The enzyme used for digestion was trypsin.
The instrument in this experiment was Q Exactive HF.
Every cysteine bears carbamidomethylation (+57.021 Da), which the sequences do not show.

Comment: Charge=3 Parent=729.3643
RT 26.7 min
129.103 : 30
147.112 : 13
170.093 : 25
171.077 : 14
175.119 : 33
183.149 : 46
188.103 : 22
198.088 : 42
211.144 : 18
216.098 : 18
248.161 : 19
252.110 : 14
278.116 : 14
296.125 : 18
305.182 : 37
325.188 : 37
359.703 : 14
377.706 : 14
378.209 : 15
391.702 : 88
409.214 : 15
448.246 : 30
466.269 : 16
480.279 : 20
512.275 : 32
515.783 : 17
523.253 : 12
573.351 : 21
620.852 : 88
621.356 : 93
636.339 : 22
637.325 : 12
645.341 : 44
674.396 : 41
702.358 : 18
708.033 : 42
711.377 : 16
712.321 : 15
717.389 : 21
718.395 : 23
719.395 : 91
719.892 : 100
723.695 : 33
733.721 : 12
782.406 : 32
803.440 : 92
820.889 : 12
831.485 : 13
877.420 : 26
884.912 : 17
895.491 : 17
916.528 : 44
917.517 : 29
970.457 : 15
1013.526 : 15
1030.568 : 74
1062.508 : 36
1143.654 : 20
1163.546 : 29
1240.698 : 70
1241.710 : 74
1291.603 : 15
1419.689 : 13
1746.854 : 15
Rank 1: M[+15.9949]REIVHLQTGQCGNQIGTK (firm)
Calculated monoisotopic mass: 2185.0732 Da
Error: -1.0 ppm
Explained intensity: 29%
Backbone bonds with an ion: 12 of 18
Residues the ladder does not order: M1-V5, G10-Q11, G13-N14
Peak identities:
y1-H2O+: 129.10
y1+: 147.11
y2+: 248.16
y3+: 305.18
b6++: 391.70
b7++: 448.25
b8++: 512.28
b5+: 645.34
precursor-CH4SO+++: 708.03
y7+: 717.39
precursor-NH3+++: 723.70
b6+: 782.41
b14++: 820.89
b7-CH4SO+: 831.49
y8+: 877.42
b15++: 884.91
b7+: 895.49
y10+: 1062.51
y11+: 1163.55
y12+: 1291.60